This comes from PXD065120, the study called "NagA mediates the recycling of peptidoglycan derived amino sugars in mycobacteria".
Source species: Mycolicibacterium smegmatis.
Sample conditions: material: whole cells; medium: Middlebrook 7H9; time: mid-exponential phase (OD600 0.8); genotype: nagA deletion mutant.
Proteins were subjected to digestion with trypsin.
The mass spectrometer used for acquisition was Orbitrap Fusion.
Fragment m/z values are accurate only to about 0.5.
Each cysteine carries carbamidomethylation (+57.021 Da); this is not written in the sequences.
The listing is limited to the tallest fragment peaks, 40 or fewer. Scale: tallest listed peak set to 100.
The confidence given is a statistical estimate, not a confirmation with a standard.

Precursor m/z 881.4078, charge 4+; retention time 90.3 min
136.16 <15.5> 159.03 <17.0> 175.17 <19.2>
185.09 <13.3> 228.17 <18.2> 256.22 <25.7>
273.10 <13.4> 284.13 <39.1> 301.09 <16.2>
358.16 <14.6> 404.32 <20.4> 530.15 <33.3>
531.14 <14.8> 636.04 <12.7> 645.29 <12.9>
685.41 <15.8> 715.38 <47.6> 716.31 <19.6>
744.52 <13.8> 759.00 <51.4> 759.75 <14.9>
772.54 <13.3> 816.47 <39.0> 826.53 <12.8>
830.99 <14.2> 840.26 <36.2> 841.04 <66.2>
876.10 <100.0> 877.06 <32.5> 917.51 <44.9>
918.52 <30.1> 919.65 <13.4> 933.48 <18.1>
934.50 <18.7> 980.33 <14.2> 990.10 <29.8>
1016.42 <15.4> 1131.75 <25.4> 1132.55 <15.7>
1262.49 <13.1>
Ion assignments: 175.17 [y1 +R], 404.32 [y3 +TQ], 715.38 [y6 +PVD], 358.16 [y6^2], 816.47 [y7 +T], 917.51 [y8 +T], 301.09 [b2 +HY], 759.00 [b13^2], 840.26 [b14^2 +Y], 876.10 [b15^2 +A], 273.10 [a2], 136.16 [Y immonium], 159.03 [W immonium], 716.31 [y6 M+1], 918.52 [y8 M+1]
Top hit: HYAM[Oxidation]TAPDHFTVEYAINPWMDVTTPVDTQR (prob. 0.90)
Chemical formula: C157H228N40O49S2
Precursor error: +0.0 ppm
Order not shown by the fragments: H1-Y2, A3-E13, I16-V22, P25-D27, T28-Q29